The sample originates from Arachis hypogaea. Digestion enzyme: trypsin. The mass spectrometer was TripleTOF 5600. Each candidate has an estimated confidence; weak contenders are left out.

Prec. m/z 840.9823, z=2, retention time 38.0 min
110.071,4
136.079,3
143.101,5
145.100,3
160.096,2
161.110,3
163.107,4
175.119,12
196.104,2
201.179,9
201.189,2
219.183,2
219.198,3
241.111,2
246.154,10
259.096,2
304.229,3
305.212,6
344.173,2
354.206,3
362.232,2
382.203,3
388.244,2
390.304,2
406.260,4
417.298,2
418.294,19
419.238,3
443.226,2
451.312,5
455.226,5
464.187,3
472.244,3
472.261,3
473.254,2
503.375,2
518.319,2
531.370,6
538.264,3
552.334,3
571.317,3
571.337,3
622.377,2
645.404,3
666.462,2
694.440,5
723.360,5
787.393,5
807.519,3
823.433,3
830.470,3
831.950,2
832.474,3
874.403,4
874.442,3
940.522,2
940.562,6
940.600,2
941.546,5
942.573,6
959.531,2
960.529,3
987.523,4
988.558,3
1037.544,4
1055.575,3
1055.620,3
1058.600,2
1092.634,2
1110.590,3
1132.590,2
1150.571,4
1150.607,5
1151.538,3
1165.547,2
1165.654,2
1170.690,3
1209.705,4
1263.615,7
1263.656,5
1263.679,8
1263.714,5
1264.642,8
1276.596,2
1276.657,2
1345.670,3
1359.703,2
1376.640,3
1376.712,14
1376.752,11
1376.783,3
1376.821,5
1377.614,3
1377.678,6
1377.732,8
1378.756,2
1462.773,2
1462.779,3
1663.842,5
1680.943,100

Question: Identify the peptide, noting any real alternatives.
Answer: [iTRAQ8plex]-LLYLSSEVPEAR (0.99)

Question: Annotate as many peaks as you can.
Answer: 136.079: immonium Y; 175.119: y1; 246.154: y2; 305.212: tag ion; 390.304: a1; 418.294: b1; 455.226: y4-NH3; 472.244: y4; 571.317: y5; 666.462: a3; 694.440: b3; 787.393: y7; 807.519: b4; 832.474: p-NH3++; 874.442: y8; 987.523: y9; 1092.634: b7-H2O; 1150.571: y10; 1209.705: b8; 1263.656: y11; 1680.943: p